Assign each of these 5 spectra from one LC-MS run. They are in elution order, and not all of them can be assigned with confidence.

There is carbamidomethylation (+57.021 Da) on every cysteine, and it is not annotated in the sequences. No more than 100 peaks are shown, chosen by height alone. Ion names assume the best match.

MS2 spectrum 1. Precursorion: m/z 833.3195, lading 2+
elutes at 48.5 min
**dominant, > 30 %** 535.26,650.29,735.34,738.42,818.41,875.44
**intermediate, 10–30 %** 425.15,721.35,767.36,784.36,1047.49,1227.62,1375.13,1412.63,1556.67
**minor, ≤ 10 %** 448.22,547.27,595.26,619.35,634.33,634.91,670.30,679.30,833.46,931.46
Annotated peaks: 448.22 y3 +WSR; 535.26 y4 +S; 634.33 y5 +V; 721.35 y6 +S; 818.41 y7 +P; 875.44 y8 +G; 1047.49 y10 +GD
Putative IDs:
1. LGS(ph)GGS(ph)GDGPSVSWSR, fairly high
Modified residues: phosphorylation on S3 and phosphorylation on S6 | Calculated mass: 1664.6233 Da | Share of listed intensity explained: 47% | Cleavages seen: 7 of 15 | Protein: Centrosomal protein CCDC61 (CCDC61, Q9Y6R9) | Protein's organism: Homo sapiens

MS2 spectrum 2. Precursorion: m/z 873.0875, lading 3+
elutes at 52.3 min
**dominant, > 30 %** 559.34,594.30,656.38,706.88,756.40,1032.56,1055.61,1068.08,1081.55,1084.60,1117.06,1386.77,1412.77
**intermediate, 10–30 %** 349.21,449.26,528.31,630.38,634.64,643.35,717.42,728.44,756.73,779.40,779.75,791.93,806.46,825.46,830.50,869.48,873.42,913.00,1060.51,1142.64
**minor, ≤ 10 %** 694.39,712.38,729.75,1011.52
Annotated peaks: 349.21 y3 +TTK; 559.34 y5 +PI; 630.38 y6 +A; 717.42 y7 +S; 830.50 y8 +L; 1055.61 y10 +PQ; 528.31 y10²⁺; 1142.64 y11 +S; 1386.77 y13 +PF; 806.46 y15²⁺ +PK; 869.48 y17-H3PO4²⁺; 913.00 y18-H3PO4²⁺; 1081.55 y21-H3PO4²⁺; 1117.06 y22-H3PO4²⁺
Putative IDs:
1. TGQAGS(ph)LSGS(ph)PKPFSPQLSAPITTK, medium
2. TGQAGSLS(ph)GS(ph)PKPFSPQLSAPITTK, very low
Too few site-determining ions to place the modification firmly.
Protein: MYND-type zinc finger-containing chromatin reader ZMYND8 (ZMYND8, Q9ULU4) | Protein's organism: Homo sapiens

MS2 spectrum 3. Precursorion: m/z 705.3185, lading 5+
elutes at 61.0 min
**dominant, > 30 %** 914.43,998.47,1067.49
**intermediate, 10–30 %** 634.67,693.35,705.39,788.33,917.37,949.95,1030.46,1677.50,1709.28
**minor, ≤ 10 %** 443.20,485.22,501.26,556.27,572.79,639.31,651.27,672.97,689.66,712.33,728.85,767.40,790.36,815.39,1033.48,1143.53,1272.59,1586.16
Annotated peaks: 651.27 y5; 788.33 y6 +H; 917.37 y7 +E; 1030.46 y8 +L; 1143.53 y9 +L; 1272.59 y10 +E; 693.35 y11²⁺ +L; 728.85 y12²⁺ +A; 914.43 y17²⁺; 949.95 y18²⁺ +A; 998.47 y19²⁺ +P; 815.39 b10; 1709.28 y36-H2O²⁺; 639.31 b8-H2O
Putative IDs:
1. STAPSAAASASASAAASS(ph)PAGGGAEALELLEHCGVCR, very low
2. STAPSAAASASAS(ph)AAASSPAGGGAEALELLEHCGVCR, very low
3. STAPS(ph)AAASASASAAASSPAGGGAEALELLEHCGVCR, very low
4. STAPSAAASAS(ph)ASAAASSPAGGGAEALELLEHCGVCR, very low
Too few site-determining ions to place the modification firmly.

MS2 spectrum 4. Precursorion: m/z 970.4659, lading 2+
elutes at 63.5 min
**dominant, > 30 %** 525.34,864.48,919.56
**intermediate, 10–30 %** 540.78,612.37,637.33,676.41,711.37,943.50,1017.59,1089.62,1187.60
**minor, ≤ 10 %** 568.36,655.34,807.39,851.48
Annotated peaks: 525.34 y5; 612.37 y6 +S; 919.56 y9 +PPL; 1187.60 y11 +TS(ph); 1089.62 y11-H3PO4; 655.34 b8-H3PO4
Putative IDs:
1. ALS(ph)SGGSITS(ph)PPLSPALPK, very low
2. ALSS(ph)GGSITS(ph)PPLSPALPK, very low
3. ALSSGGS(ph)ITS(ph)PPLSPALPK, very low
Too few site-determining ions to place the modification firmly.

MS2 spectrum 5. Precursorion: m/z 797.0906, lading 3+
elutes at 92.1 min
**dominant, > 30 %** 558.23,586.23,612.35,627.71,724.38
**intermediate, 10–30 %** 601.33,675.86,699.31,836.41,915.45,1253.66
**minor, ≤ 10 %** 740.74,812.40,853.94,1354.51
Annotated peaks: 612.35 y6; 915.45 y9 +TSD; 1253.66 y13; 675.86 y14²⁺ +P; 724.38 y15²⁺ +P; 586.23 b5-NH3; 699.31 b6-NH3; 812.40 b7-NH3
Putative IDs:
1. QPS(ph)PLLLLPPPAGLTSDPGPSVR, low

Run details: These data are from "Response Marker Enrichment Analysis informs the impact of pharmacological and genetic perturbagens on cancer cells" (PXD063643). Sample origin: Homo sapiens. This study builds and validates an enrichment method, Response Marker Enrichment Analysis, for inferring the effects of drugs on cancer cells from proteomics data. In this phosphoproteomics set, three acute myeloid leukaemia cell lines (P31/FUJ, MV4-11, HL-60) were treated with cytarabine for 2, 6 or 24 hours or left as controls, in triplicate, to build compound activity marker signatures. The sample: strain: MV4-11; material: acute myeloid leukaemia cell line cells; health: acute myeloid leukaemia; treatment: cytarabine; dose: 2 µM; time: 6 h; extract: phosphopeptide enrichment (TiO2). Digestion protease: trypsin. Data were collected on Q Exactive.